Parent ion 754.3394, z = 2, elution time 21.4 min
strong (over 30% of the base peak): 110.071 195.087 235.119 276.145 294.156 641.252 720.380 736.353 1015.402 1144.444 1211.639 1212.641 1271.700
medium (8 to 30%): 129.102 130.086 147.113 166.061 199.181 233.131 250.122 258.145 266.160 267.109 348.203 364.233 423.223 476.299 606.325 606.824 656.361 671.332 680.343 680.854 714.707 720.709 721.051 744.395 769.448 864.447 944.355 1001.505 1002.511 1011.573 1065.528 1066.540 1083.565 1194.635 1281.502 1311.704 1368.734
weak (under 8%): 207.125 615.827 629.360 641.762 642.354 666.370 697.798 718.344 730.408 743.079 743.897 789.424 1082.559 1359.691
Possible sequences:
  IIHEAGYSEEECK	99%
Mods: none
Molecular formula: C64H98N16O24S
Calculated mass: 1506.6661 Da
Bond coverage: 6 of 12
From protein: Guanine nucleotide-binding protein G(i) subunit alpha-1 (GNAI1, P63096)
Position in protein: 55-67
Observed mass: 1506.664 Da
Order taken from the database: A5-E11
Labelled peaks:
110.071	immonium H
129.102	y1-H2O
130.086	y1-NH3
147.113	y1
199.181	a2
250.122	y2
364.233	b3
641.252	y11++
697.798	y12++
1015.402	y9
1144.444	y10
1281.502	y11

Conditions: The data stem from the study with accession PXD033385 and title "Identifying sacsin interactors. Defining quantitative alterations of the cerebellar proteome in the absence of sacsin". Organisms in this study: Homo sapiens and Mus musculus. Sample details: strain: C57BL/6; material: cerebellum; genotype: wild type; extract: whole tissue lysate (8 M urea); method: Orbitrap Exploris 480. Proteins were cut into peptides with trypsin. Fragmentation method: HCD.